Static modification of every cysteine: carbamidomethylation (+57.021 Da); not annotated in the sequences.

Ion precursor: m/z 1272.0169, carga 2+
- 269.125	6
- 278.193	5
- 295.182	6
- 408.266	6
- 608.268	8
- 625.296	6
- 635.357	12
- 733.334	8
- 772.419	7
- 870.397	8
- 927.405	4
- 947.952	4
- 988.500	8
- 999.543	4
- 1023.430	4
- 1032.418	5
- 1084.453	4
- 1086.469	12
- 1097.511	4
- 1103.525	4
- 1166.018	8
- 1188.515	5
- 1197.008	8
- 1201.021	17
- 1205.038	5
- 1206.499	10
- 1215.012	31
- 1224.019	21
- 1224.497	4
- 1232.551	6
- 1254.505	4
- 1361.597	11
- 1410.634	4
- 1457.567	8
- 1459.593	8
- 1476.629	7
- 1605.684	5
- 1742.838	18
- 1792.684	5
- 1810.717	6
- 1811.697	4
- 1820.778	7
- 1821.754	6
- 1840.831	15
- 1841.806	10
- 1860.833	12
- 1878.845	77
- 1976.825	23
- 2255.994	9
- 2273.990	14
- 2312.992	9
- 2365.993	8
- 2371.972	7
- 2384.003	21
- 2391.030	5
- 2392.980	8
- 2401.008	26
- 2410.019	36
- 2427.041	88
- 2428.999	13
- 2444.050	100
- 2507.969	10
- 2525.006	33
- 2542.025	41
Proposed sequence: NGPLNESQEDEEDSEHGTS[+79.9663]LNR[+6.0201], probability 75%; or NGPLNESQEDEEDSEHGT[+79.9663]SLNR[+6.0201], probability 25%
Same sequence; the site is what is uncertain.
From protein: Serine/threonine-protein kinase TAO3 (TAOK3, Q9H2K8)
Species: Homo sapiens
Fragment annotation, assuming the first:
- 269.125	6 b3
- 278.193	5 unassigned
- 295.182	6 y2
- 408.266	6 y3
- 608.268	8 b6-NH3
- 625.296	6 b6
- 635.357	12 y6-H3PO4
- 733.334	8 y6
- 772.419	7 y7-H3PO4
- 870.397	8 y7
- 927.405	4 unassigned
- 947.952	4 unassigned
- 988.500	8 y9-H3PO4
- 999.543	4 unassigned
- 1023.430	4 unassigned
- 1032.418	5 y18-H3PO4^2
- 1084.453	4 b10
- 1086.469	12 y9
- 1097.511	4 unassigned
- 1103.525	4 y10-H3PO4
- 1166.018	8 y21-H3PO4^2
- 1188.515	5 unassigned
- 1197.008	8 unassigned
- 1201.021	17 unassigned
- 1205.038	5 unassigned
- 1206.499	10 y21-NH3^2
- 1215.012	31 y21^2
- 1224.019	21 unassigned
- 1224.497	4 unassigned
- 1232.551	6 y11-H3PO4
- 1254.505	4 unassigned
- 1361.597	11 y12-H3PO4
- 1410.634	4 unassigned
- 1457.567	8 b13
- 1459.593	8 y12
- 1476.629	7 y13-H3PO4
- 1605.684	5 y14-H3PO4
- 1742.838	18 unassigned
- 1792.684	5 b16-H2O
- 1810.717	6 b16
- 1811.697	4 unassigned
- 1820.778	7 y16-H3PO4
- 1821.754	6 unassigned
- 1840.831	15 unassigned
- 1841.806	10 unassigned
- 1860.833	12 unassigned
- 1878.845	77 unassigned
- 1976.825	23 unassigned
- 2255.994	9 unassigned
- 2273.990	14 y20-H3PO4
- 2312.992	9 unassigned
- 2365.993	8 unassigned
- 2371.972	7 y20
- 2384.003	21 unassigned
- 2391.030	5 unassigned
- 2392.980	8 unassigned
- 2401.008	26 unassigned
- 2410.019	36 unassigned
- 2427.041	88 unassigned
- 2428.999	13 y21
- 2444.050	100 unassigned
- 2507.969	10 unassigned
- 2525.006	33 unassigned
- 2542.025	41 unassigned

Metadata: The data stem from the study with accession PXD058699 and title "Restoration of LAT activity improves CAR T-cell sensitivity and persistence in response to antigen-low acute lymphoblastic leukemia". organism=Homo sapiens. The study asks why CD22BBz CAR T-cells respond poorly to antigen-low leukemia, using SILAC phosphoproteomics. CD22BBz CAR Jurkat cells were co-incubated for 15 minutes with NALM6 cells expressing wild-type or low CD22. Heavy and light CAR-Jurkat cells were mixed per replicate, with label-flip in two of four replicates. Protein digestion was performed with trypsin. For these measurements the instrument was Q Exactive HF-X. Peaks come from MaxQuant's processed lists, in which most multiply charged fragments are given as 1+.